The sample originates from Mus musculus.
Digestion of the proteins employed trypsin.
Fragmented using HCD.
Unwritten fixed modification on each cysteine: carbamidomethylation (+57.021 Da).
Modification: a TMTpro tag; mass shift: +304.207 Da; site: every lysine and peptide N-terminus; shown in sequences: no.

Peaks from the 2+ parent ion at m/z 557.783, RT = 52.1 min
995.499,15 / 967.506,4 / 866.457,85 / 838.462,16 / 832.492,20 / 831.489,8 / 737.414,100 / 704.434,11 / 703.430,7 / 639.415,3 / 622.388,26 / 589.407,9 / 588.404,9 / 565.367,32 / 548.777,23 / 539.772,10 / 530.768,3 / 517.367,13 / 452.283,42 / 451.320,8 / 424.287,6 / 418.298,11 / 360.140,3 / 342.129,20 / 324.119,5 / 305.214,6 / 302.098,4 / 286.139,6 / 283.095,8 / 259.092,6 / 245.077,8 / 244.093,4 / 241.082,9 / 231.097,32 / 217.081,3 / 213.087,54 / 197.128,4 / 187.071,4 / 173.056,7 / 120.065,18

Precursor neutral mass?
Multiplying (m/z − 1.00728) by 2 gives a neutral mass of 1113.551 Da.

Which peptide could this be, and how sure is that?
#1 FLGDEET (0.99)

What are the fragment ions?
120.065: y1, 173.056: internal-GD, 217.081: internal-DE-CO, 231.097: y2-H2O, 241.082: internal-EE-H2O, 245.077: internal-DE, 259.092: internal-EE, 286.139: internal-LGD, 302.098: internal-GDE, 305.214: whole tag, 360.140: y3-H2O, 424.287: a1, 452.283: b1, 548.777: prec-H2O^2, 565.367: b2, 622.388: b3, 737.414: b4, 838.462: a5, 866.457: b5, 967.506: a6, 995.499: b6

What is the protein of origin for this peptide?
Phosphoglycerate mutase 2 (Pgam2, O70250), residues 232 to 238; it is shared, with other genes numbering 1.

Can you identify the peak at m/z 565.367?
Peak at m/z 565.367, assigned b2: the first 2 residues (FL), charge 1+.

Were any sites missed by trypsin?
Zero missed sites.